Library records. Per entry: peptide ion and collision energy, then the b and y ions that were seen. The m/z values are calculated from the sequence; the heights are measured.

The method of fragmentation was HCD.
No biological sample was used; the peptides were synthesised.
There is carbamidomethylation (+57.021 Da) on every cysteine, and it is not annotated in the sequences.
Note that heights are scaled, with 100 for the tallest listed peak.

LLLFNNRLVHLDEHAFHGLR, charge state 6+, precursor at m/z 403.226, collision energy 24
175.119 21 <y1>
227.175 55 <b2>
241.645 77 <y4²⁺>
279.821 16 <y7³⁺>
315.180 38 <y5²⁺>
322.835 20 <y8³⁺>
345.224 90 <y3>
350.698 45 <y6²⁺>
398.872 16 <y10³⁺>
419.228 45 <y7²⁺>
444.558 59 <y11³⁺>
482.283 100 <y4>
483.749 48 <y8²⁺>
515.276 51 <y13³⁺>
541.262 66 <y9²⁺>
597.804 98 <y10²⁺>
605.324 28 <y15³⁺>
629.352 57 <y5>
643.338 90 <y16³⁺>
666.334 61 <y11²⁺>
692.361 38 <y17³⁺>
700.389 31 <y6>

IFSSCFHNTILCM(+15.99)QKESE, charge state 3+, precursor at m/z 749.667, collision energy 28
148.060 21 <y1>
235.092 16 <y2>
261.160 51 <b2>
348.192 8 <b3>
464.181 6 <y7²⁺>
492.230 27 <y4>
520.723 5 <y8²⁺>
577.265 5 <y9²⁺>
604.282 7 <b10²⁺>
620.289 9 <y5>
660.824 4 <b11²⁺>
740.839 20 <b12²⁺>
753.340 6 <y12²⁺>
767.324 19 <y6>
826.874 6 <y13²⁺>
878.386 5 <b14²⁺>
879.382 6 <b7>
927.355 23 <y7>
942.434 8 <b15²⁺>
950.405 17 <y15²⁺>
993.921 100 <y16²⁺>
1040.439 28 <y8>
1050.471 6 <b17²⁺>
1067.456 28 <y17²⁺>
1368.613 10 <y11>

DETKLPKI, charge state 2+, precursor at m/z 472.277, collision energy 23
132.102 40 <y1>
245.077 97 <b2>
260.197 16 <y2>
346.124 18 <b3>
350.242 71 <y6²⁺>
357.250 58 <y3>
406.729 46 <b7²⁺>
414.763 32 <y7²⁺>
470.334 31 <y4>
474.219 21 <b4>
587.304 67 <b5>
598.429 31 <y5>
684.356 25 <b6>
699.476 100 <y6>
812.451 30 <b7>

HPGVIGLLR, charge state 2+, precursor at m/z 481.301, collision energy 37
175.119 49 <y1>
235.119 100 <b2>
281.161 1 <b6²⁺>
286.200 1 <y5²⁺>
288.203 6 <y2>
292.140 2 <b3>
391.209 1 <b4>
401.287 3 <y3>
412.771 10 <y8²⁺>
458.309 33 <y4>
504.293 1 <b5>
561.314 2 <b6>
571.393 35 <y5>
670.461 25 <y6>
674.398 2 <b7>
727.482 72 <y7>
787.482 1 <b8>
824.535 81 <y8>

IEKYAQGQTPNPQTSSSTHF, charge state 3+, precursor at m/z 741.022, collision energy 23
166.086 1 <y1>
243.134 10 <b2>
303.145 6 <y2>
371.229 3 <b3>
395.708 1 <b7²⁺>
404.193 2 <y3>
447.701 1 <y8²⁺>
459.738 4 <b8²⁺>
491.225 4 <y4>
496.228 100 <y9²⁺>
510.261 12 <b9²⁺>
534.292 4 <b4>
553.249 3 <y10²⁺>
558.788 1 <b10²⁺>
578.257 10 <y5>
601.775 65 <y11²⁺>
605.329 7 <b5>
615.809 11 <b11²⁺>
652.299 29 <y12²⁺>
664.336 4 <b12²⁺>
665.289 18 <y6>
728.365 4 <b13²⁺>
733.388 17 <b6>
744.839 7 <y14²⁺>
766.337 40 <y7>
778.889 3 <b14²⁺>
790.409 3 <b7>
808.869 4 <y15²⁺>
822.405 1 <b15²⁺>
844.387 2 <y16²⁺>
894.395 6 <y8>
918.468 16 <b8>
925.919 2 <y17²⁺>
959.961 1 <b18²⁺>
989.966 4 <y18²⁺>
991.448 66 <y9>
1019.516 38 <b9>
1054.488 1 <y19²⁺>
1105.491 6 <y10>
1116.568 1 <b10>
1202.544 27 <y11>
1230.611 31 <b11>
1303.591 4 <y12>

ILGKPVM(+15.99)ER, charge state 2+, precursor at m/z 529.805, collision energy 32
175.119 5 <y1>
227.175 13 <b2>
284.197 4 <b3>
304.162 1 <y2>
324.163 8 <y5²⁺>
388.210 7 <y6²⁺>
412.292 3 <b4>
416.721 18 <y7²⁺>
451.197 1 <y3>
473.263 32 <y8²⁺>
509.345 1 <b5>
550.265 2 <y4>
608.413 1 <b6>
647.318 100 <y5>
775.413 3 <y6>
832.435 43 <y7>
884.491 1 <b8>
945.519 4 <y8>

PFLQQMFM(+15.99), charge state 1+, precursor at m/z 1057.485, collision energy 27
166.053 14 <y1>
245.128 37 <b2>
313.122 37 <y2>
358.213 37 <b3>
444.162 16 <y3>
486.271 75 <b4>
572.221 31 <y4>
614.330 100 <b5>
700.279 17 <y5>
745.370 87 <b6>
813.363 15 <y6>
892.439 48 <b7>
960.432 3 <y7>

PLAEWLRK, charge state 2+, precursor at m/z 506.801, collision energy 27
147.113 4 <y1>
211.144 38 <b2>
282.181 13 <b3>
303.214 4 <y2>
366.214 1 <y5²⁺>
401.732 11 <y6²⁺>
411.224 8 <b4>
416.298 6 <y3>
433.748 7 <b7²⁺>
458.274 17 <y7²⁺>
597.303 2 <b5>
602.377 19 <y4>
710.387 1 <b6>
731.420 22 <y5>
802.457 100 <y6>
866.488 2 <b7>
915.541 27 <y7>

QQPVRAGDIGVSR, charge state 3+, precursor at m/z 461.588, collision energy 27
175.119 2 <y1>
181.113 1 <y3²⁺>
209.624 1 <y4²⁺>
257.124 4 <b2>
262.151 2 <y2>
266.166 1 <y5²⁺>
361.219 1 <y3>
369.206 1 <b7²⁺>
418.241 13 <y4>
426.720 1 <b8²⁺>
465.759 7 <y9²⁺>
515.294 3 <y10²⁺>
531.325 6 <y5>
563.820 100 <y11²⁺>
627.849 2 <y12²⁺>
646.352 1 <y6>
703.373 1 <y7>
774.410 1 <y8>
852.432 1 <b8>

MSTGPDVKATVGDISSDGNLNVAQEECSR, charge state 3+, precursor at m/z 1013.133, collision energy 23
219.080 4 <b2>
262.151 5 <y2>
422.182 13 <y3>
551.224 26 <y4>
589.229 4 <b6>
630.300 19 <b13²⁺>
680.267 34 <y5>
688.297 6 <b7>
730.359 7 <b15²⁺>
746.328 6 <y13²⁺>
789.844 9 <y14²⁺>
808.325 37 <y6>
879.362 100 <y7>
887.429 4 <b9>
916.920 11 <b19²⁺>
973.462 18 <b20²⁺>
975.927 4 <y18²⁺>
978.431 31 <y8>
988.477 12 <b10>
1030.484 11 <b21²⁺>
1080.018 23 <b22²⁺>
1087.545 16 <b11>
1092.474 61 <y9>
1205.558 14 <y10>
1259.594 22 <b13>
1319.601 8 <y11>
1331.125 10 <y25²⁺>
1372.678 15 <b14>
1376.622 7 <y12>
1410.159 4 <y27²⁺>
1459.710 13 <b15>
1491.649 9 <y13>
1578.681 11 <y14>
1665.713 11 <y15>

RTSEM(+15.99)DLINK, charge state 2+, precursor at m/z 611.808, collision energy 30
147.113 29 <y1>
261.156 100 <y2>
311.137 2 <b5²⁺>
368.650 18 <b6²⁺>
374.240 15 <y3>
425.192 9 <b7²⁺>
474.231 9 <b4>
481.734 1 <b8²⁺>
487.324 24 <y4>
621.266 4 <b5>
736.293 84 <b6>
749.386 1 <y6>
849.377 65 <b7>
962.461 84 <b8>
1076.504 25 <b9>

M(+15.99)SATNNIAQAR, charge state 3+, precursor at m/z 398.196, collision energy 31
175.119 15 <y1>
235.075 4 <b2>
246.156 7 <y2>
306.112 5 <b3>
374.215 22 <y3>
445.252 100 <y4>
521.202 6 <b5>
558.336 6 <y5>
635.245 8 <b6>

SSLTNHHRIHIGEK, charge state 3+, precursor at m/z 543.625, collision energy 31
147.113 24 <y1>
175.071 22 <b2>
276.155 4 <y2>
333.177 13 <y3>
389.203 4 <b4>
426.756 8 <y7²⁺>
446.261 8 <y4>
467.236 7 <b8²⁺>
495.286 22 <y8²⁺>
563.815 16 <y9²⁺>
583.320 5 <y5>
592.308 14 <b10²⁺>
620.837 32 <y10²⁺>
640.305 4 <b6>
648.850 29 <b11²⁺>
671.360 100 <y11²⁺>
677.360 10 <b12²⁺>
727.902 88 <y12²⁺>
741.882 27 <b13²⁺>
771.418 27 <y13²⁺>